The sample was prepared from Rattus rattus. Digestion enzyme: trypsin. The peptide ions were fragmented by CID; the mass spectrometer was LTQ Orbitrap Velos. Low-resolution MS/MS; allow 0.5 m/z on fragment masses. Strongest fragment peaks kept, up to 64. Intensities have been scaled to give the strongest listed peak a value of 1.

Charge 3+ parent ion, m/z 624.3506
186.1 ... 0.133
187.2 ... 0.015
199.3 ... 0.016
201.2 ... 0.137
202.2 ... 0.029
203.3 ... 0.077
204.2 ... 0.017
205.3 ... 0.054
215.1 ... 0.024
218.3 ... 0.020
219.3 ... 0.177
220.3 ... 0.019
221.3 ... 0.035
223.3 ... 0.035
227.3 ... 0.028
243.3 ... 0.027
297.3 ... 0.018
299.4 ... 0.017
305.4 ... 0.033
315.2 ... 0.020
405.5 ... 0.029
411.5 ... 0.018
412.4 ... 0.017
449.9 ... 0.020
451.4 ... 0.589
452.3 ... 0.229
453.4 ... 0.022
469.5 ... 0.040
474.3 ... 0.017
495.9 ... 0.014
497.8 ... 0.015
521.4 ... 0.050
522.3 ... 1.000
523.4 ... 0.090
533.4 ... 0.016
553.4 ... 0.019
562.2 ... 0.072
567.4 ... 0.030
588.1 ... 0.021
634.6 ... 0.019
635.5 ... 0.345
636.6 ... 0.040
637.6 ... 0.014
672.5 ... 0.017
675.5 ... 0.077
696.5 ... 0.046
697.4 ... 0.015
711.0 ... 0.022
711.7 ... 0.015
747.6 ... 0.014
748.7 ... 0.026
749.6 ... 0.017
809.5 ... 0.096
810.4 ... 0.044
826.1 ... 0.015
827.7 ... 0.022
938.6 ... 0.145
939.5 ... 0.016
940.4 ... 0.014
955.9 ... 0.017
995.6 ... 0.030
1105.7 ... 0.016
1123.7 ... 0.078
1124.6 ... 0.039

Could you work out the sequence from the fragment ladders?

From precursor m/z 624.3506 and charge 3+, the neutral mass comes to 1870.030 Da.

y ladder, read from the C-terminal end, beginning with water plus a proton (19.018):
y1 451.4: +432.4 = K(+304.21)
y2 522.3: +70.9 = A
y3 635.5: +113.2 = L/I
y4 748.7: +113.2 = L/I
Remaining mass between the last y ion and MH+: 1122.3 = unidentified residues

The b-ion series, read from the N-terminus, with a start of 1.007 (one proton):
b2 567.4: +566.4 = a gap consistent with D + F, or D + M(+15.99), or M + M, or V + Y, after taking off the terminal +304.21
b3 696.5: +129.1 = E
b4 809.5: +113.0 = L/I
b5 938.6: +129.1 = E
b6 995.6: +57.0 = G
b7 1123.7: +128.1 = Q

So far the sequence reads [gap 566.4]ELEGQLLAK[+304.2054], with masses in place of the unread parts. Read L as L or I.

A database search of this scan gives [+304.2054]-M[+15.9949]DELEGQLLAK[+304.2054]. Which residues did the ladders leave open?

The gap of 566.4 is [+304.2054]-M[+15.9949]D, calculated 566.268.
Total: 1870.033 Da calculated, 1870.030 Da from the precursor.

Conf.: confident
Matched peaks: 451.4: y1, 522.3: y2, 635.5: y3, 748.7: y4, 567.4: b2, 696.5: b3, 809.5: b4, 938.6: b5, 995.6: b6, 1123.7: b7, 675.5: b9^2+, 523.4: y2 isotope, 636.6: y3 isotope, 697.4: b3 isotope, 810.4: b4 isotope, 939.5: b5 isotope, 1124.6: b7 isotope